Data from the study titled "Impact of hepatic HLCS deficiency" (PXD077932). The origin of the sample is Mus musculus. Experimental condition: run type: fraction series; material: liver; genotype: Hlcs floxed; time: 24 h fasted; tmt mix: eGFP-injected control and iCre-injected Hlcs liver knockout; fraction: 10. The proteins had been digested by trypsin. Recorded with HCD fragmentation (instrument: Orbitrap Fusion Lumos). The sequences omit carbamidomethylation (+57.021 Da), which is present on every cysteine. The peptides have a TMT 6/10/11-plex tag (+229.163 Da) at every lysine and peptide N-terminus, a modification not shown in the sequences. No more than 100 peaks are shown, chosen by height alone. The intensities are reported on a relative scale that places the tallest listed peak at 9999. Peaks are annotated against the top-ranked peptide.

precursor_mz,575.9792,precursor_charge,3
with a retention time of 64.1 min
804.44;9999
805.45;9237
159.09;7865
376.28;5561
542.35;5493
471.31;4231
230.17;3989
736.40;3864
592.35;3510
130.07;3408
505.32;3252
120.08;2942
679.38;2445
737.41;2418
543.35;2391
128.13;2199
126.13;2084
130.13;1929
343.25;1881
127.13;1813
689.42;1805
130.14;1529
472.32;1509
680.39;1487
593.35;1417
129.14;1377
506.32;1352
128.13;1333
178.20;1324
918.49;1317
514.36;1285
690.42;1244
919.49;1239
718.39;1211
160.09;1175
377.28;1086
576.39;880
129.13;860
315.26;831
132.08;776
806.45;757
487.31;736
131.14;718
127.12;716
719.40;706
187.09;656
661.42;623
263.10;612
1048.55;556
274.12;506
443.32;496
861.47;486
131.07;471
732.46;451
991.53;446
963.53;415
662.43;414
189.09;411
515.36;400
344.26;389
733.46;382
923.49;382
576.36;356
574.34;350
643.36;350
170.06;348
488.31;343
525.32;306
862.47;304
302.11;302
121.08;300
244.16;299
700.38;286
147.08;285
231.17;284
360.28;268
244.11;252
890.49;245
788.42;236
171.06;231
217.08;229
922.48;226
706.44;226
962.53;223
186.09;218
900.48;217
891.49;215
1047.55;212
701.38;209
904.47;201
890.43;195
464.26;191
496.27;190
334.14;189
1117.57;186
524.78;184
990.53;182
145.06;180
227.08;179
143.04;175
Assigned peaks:
mz,ion
120.08,imm F
121.08,imm F M+1
126.13,reporter
127.12,reporter
127.13,reporter
128.13,reporter
128.13,reporter
129.13,reporter
129.14,reporter
130.13,reporter
130.14,reporter
131.14,reporter
145.06,GS internal
159.09,imm W
160.09,imm W M+1
189.09,SE-CO internal
217.08,SE internal
230.17,whole tag
231.17,whole tag M+1
244.11,WG internal
244.16,y2-H2O 2+
263.10,FD internal
274.12,DW-CO internal
302.11,DW internal
315.26,a1
334.14,AFD internal
343.25,b1
344.26,b1 M+1
376.28,y1
377.28,y1 M+1
443.32,a2
471.31,b2
472.32,b2 M+1
487.31,y2-H2O
488.31,y2-H2O M+1
505.32,y2
506.32,y2 M+1
514.36,a3
515.36,a3 M+1
525.32,b3-NH3
542.35,b3
543.35,b3 M+1
574.34,y3-H2O
592.35,y3
593.35,y3 M+1
661.42,a4
662.43,a4 M+1
679.38,y4
680.39,y4 M+1
689.42,b4
690.42,b4 M+1
718.39,y5-H2O
719.40,y5-H2O M+1
736.40,y5
737.41,y5 M+1
804.44,b5
805.45,b5 M+1
806.45,b5 M+2
904.47,y6-H2O
922.48,y6
962.53,a6
990.53,b6
1047.55,b7
Sequences that fit:
1. LQAFDWGSSEK (99%)
Modifications: only the fixed ones
Theoretical neutral mass: 1724.9139 Da
Share of listed intensity explained: 85%
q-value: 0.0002
Taxon: Mus musculus